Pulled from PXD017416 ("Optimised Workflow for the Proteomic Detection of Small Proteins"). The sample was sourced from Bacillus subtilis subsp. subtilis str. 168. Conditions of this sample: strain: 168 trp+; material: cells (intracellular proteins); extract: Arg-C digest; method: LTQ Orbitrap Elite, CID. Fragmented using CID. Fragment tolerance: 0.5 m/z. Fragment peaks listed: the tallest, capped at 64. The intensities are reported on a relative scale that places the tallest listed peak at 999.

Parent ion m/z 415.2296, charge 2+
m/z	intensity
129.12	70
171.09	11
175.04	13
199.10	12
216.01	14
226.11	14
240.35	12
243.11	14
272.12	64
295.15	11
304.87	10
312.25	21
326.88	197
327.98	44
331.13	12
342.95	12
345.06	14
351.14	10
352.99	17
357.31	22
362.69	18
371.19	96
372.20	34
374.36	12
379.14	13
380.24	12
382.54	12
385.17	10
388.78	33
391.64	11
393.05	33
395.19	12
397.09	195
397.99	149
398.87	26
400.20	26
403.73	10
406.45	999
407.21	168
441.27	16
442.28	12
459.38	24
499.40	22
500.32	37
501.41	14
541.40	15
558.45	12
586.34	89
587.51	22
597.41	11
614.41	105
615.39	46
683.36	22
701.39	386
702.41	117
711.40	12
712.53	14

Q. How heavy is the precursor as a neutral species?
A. 828.445 Da = 2 × (m/z − 1.00728).

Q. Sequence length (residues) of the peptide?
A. It contains 7 residues.

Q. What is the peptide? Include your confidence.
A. KSNEVPR, secure, 99%

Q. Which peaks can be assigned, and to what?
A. 272.12 = y2 | 312.25 = b3-H2O | 371.19 = y3 | 372.20 = y3 13C | 406.45 = precursor-H2O^2 | 459.38 = b4 | 500.32 = y4 | 501.41 = y4 13C | 614.41 = y5 | 615.39 = y5 13C | 683.36 = y6-H2O | 701.39 = y6 | 702.41 = y6 13C

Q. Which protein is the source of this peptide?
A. Small ribosomal subunit protein uS8 (rpsH, P12879), residues 90 to 96.

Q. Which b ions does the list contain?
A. b4.